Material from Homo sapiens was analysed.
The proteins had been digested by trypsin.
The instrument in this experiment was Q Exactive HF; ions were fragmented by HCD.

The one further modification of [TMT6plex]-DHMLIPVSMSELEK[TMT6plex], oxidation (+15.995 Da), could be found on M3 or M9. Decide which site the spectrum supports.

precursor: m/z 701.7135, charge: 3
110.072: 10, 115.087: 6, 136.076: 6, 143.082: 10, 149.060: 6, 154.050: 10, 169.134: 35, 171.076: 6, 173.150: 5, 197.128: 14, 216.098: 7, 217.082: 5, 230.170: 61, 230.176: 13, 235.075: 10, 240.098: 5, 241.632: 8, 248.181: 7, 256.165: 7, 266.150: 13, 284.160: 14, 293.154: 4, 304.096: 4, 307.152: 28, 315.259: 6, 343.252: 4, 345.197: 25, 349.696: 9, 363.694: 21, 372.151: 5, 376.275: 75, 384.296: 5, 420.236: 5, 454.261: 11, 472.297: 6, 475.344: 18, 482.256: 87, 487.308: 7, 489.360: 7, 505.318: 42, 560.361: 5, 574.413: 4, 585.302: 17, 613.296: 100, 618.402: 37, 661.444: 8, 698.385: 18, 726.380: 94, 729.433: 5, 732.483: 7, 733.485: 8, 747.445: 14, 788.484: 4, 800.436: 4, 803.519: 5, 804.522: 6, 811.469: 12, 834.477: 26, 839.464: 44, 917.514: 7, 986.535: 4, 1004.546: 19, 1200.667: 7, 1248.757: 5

Looking at b3 at 613.296, b4 at 726.380 and b5 at 839.464, the match is with M9, not with M3. Site assignment: M9 ([TMT6plex]-DHMLIPVSM[Oxidation]SELEK[TMT6plex]).

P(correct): 99%
Fragment assignments:
immonium H 110.07
int(PV-28) 169.13
int(PV) 197.13
int(SE) 217.08
whole tag 230.17
int(SM[Oxidation]) 235.08
b2(2+) 241.63
int(PVS-18) 266.15
int(PVS) 284.16
b3(2+) 307.15
b1 345.20
b4(2+) 363.69
y1 376.28
b5(2+) 420.24
a2 454.26
b2 482.26
y2-18 487.31
y2 505.32
a3 585.30
b3 613.30
y3 618.40
a4 698.39
b4 726.38
y4-18 729.43
y4 747.45
a5 811.47
y5 834.48
b5 839.46
y6-64 917.51
y7-64 1004.55
y9-64 1200.67